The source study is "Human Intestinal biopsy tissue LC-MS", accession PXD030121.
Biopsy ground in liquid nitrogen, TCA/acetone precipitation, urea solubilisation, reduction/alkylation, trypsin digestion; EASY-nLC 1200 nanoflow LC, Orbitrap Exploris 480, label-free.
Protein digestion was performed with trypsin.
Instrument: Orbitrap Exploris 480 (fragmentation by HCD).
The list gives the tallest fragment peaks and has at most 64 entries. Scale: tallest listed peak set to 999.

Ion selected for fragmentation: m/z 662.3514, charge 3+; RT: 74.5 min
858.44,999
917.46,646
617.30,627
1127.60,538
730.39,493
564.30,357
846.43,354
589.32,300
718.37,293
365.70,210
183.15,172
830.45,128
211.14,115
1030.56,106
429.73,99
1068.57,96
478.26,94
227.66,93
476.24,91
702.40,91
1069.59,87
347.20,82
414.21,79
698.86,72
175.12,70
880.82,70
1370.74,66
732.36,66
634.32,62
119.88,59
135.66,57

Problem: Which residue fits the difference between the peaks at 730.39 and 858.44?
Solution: A gap of 128.05 fits glutamine (Q), residue mass 128.06.

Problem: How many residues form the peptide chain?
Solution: It contains 17 residues.

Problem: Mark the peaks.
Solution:
- y1, 175.12
- int. PL-CO, 183.15
- int. PL, 211.14
- y3, 347.20
- b6++, 365.70
- b7++, 429.73
- y4, 476.24
- b8++, 478.26
- y10++, 564.30
- b5, 617.30
- b12++, 698.86
- a6, 702.40
- y6, 718.37
- b6, 730.39
- y7, 846.43
- b7, 858.44
- y8, 917.46
- y9, 1030.56
- b9, 1068.57
- y10, 1127.60

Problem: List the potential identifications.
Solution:
1. RLESMLQPLAQELEATR, very high, 99%

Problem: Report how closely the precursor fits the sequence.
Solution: m/z calculated: 662.3543. Resulting error: -4.4 ppm.

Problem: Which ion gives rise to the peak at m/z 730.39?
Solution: The ion at m/z 730.39 is b6, corresponding to the first 6 residues (RLESML), charge 1+.

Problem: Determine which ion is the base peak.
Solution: The identity of the m/z 858.44 peak is b7: the first 7 residues (RLESMLQ), charge 1+.